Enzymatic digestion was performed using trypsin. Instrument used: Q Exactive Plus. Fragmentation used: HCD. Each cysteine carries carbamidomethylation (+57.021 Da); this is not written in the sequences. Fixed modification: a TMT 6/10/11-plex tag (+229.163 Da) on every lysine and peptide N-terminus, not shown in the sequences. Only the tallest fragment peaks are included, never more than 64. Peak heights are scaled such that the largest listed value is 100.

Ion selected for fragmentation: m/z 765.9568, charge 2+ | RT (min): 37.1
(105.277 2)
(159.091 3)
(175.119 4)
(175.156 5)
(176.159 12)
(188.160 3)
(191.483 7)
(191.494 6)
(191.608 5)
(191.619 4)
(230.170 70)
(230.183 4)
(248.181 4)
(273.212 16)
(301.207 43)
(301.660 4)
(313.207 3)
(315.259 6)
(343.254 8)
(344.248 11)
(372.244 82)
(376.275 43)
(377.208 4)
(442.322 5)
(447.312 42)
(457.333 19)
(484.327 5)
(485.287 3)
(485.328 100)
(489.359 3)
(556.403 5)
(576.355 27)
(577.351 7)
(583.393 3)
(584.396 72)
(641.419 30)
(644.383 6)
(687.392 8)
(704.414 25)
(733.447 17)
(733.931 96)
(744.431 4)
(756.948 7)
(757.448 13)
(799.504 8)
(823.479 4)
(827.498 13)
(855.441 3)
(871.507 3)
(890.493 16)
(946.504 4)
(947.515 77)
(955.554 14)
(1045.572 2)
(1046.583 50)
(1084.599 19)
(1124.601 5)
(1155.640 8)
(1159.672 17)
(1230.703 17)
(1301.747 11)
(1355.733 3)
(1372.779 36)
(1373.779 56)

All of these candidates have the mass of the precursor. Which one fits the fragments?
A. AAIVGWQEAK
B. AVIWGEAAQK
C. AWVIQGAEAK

Option A, AAIVGWQEAK. Number of matched b and y ions: 18 for A, 4 for B and 10 for C.

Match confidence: high, 99%
Fragment annotation:
ion	m/z
imm(W)	159.09
cleaved tag	230.17
a1+	273.21
b1+	301.21
a2+	344.25
b2+	372.24
y1+	376.28
y2+	447.31
a3+	457.33
b3+	485.33
a4+	556.40
y3+	576.36
b4+	584.40
b5+	641.42
y4-NH3+	687.39
y4+	704.41
precursor-H2O++	756.95
precursor-NH3++	757.45
a6+	799.50
b6+	827.50
y5+	890.49
y6+	947.52
b7+	955.55
y7+	1046.58
b8+	1084.60
b9+	1155.64
y8+	1159.67
y9+	1230.70